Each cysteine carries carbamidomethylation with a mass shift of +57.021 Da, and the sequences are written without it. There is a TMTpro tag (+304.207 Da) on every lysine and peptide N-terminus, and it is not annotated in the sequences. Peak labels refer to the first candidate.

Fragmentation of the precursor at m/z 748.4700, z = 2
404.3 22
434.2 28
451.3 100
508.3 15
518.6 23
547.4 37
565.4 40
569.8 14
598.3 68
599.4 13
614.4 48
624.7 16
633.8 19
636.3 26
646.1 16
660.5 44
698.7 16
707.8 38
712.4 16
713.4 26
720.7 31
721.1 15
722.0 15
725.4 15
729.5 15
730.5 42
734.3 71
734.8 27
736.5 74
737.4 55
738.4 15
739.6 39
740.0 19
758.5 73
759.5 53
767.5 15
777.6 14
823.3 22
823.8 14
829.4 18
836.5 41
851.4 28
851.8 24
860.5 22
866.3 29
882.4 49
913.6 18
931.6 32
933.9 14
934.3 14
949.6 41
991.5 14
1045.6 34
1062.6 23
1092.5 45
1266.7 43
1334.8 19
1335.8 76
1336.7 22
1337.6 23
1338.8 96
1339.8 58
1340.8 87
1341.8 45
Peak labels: 451.3 -> y1 | 508.3 -> y2 | 565.4 -> y3 | 636.3 -> y4 | 737.4 -> y5 | 836.5 -> y6 | 949.6 -> y7 | 1062.6 -> y8 | 434.2 -> b1 | 547.4 -> b2 | 660.5 -> b3 | 860.5 -> b5 | 931.6 -> b6 | 1045.6 -> b8 | 913.6 -> b6-H2O | 739.6 -> precursor-H2O^2+ | 738.4 -> y5 M+1
Candidate: EIIVTAGGK (65%) / EILVTAGGK (30%)
These differ only by I and L, which have the same mass.

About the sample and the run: The sample was taken from Streptomyces formicae. Sample conditions: material: whole-cell biomass; medium: SFM agar; time: 5 days growth. The protease here was trypsin. The spectra come from Orbitrap Eclipse, and fragmentation was by CID. Fragment masses are of low resolution, good to about 0.5 m/z.